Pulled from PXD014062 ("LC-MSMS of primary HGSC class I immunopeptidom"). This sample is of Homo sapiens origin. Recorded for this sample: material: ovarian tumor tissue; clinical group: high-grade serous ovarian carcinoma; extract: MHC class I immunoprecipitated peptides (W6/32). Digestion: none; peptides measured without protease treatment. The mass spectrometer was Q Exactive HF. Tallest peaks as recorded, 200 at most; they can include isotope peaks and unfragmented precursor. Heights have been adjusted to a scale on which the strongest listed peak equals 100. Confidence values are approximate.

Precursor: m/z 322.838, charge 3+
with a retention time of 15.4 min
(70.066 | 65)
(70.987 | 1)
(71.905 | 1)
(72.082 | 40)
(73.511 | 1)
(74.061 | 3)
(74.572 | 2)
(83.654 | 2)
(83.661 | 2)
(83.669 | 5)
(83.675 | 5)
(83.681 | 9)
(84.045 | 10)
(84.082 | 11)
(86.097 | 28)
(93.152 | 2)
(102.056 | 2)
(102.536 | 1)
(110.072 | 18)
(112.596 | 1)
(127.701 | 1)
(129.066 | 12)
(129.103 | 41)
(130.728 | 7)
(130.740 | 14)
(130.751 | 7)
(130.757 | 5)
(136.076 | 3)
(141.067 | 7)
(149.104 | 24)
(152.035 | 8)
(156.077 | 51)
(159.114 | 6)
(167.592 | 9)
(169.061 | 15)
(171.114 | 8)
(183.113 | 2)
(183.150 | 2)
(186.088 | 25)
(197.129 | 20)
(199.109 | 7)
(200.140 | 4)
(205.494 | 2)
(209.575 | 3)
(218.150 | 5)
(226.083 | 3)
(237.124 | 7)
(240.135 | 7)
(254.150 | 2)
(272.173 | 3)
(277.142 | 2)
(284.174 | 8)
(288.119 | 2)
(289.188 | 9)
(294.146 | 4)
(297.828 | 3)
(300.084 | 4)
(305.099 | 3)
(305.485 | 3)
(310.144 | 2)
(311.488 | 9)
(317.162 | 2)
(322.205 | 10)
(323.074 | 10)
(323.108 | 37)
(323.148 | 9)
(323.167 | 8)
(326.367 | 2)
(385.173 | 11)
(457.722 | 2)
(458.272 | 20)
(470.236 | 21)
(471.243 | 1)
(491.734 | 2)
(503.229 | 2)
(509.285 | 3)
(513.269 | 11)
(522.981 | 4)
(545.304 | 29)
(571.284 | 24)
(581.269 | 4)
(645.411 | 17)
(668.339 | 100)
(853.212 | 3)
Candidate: GQIPTGEKH [99%]
Chemical formula: C41H67N13O14 | Matched intensity: 47% | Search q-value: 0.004 | Protein's organism: Homo sapiens | Residues whose order the peaks leave open: G1-Q2, G6-E7
Fragment assignments: 156.077 (y1); 284.174 (y2); 470.236 (y4); 571.284 (y5); 668.339 (y6); 186.088 (b2); 277.142 (y5-H2O 2+); 169.061 (b2-NH3); 317.162 (prec-NH3 3+); 171.114 (internal-PT-CO); 199.109 (internal-PT); 288.119 (internal-TGE); 385.173 (internal-PTGE); 513.269 (internal-PTGEK); 70.066 (imm P); 74.061 (imm T); 84.045 (imm E-H2O); 84.082 (imm K-NH3); 86.097 (imm L/I); 102.056 (imm E); 110.072 (imm H); 471.243 (y4 M+1)